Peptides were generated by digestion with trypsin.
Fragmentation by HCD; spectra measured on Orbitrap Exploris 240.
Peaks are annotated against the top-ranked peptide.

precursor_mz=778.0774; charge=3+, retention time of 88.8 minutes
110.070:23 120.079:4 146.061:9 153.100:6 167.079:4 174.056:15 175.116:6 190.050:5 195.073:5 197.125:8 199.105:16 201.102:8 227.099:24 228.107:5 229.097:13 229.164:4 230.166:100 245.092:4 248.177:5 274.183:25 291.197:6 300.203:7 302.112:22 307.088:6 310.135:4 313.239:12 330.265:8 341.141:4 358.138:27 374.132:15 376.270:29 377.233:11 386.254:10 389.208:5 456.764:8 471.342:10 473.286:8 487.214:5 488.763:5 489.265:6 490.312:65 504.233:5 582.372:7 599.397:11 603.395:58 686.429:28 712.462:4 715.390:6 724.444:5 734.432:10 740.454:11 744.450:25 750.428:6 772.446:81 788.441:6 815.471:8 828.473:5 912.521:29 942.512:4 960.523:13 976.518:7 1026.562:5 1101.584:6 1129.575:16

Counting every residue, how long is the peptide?
The peptide is 15 residues long.

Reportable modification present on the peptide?
Yes, namely acetylation on the N-terminus, a TMT 6/10/11-plex tag on K4, oxidation on M12 and a TMT 6/10/11-plex tag on K15.

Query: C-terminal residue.
It is lysine (K).

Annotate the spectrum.
mz,ion
230.166,tag ion
772.446,b4
490.312,y2
603.395,y3
376.270,y1
912.521,y6-CH4SO
686.429,y4-CH4SO
358.138,int. PME
744.450,a4
302.112,b2
1129.575,b7
374.132,int. PEM[+15.9949]
174.056,b1
599.397,int. QLK[+229.1629]
146.061,a1
815.471,y5-CH4SO
456.764,y6-CH4SO++
473.286,y2-NH3
976.518,y6
715.390,int. K[+229.1629]PME
750.428,y4
1101.584,a7
489.265,y6++ M+1
487.214,int. PEM[+15.9949]L
488.763,y6++
1026.562,y7-CH4SO
341.141,int. NPE

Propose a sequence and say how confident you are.
[+42.0106]-MQLK[+229.1629]PMEINPEM[+15.9949]LNK[+229.1629]
ID confidence: 0.95
Competing matches: [+42.0106]-MQLK[+229.1629]PM[+15.9949]EINPEMLNK[+229.1629] [0.05]
Too few site-determining ions to place the modification firmly.

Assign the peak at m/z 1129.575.
The peak at m/z 1129.575 comes from b7, that is, the first 7 residues (MQLKPME), charge 1+.

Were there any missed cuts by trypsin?
None.

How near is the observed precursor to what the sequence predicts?
Theoretical m/z 778.0875; mass error -13.0 ppm.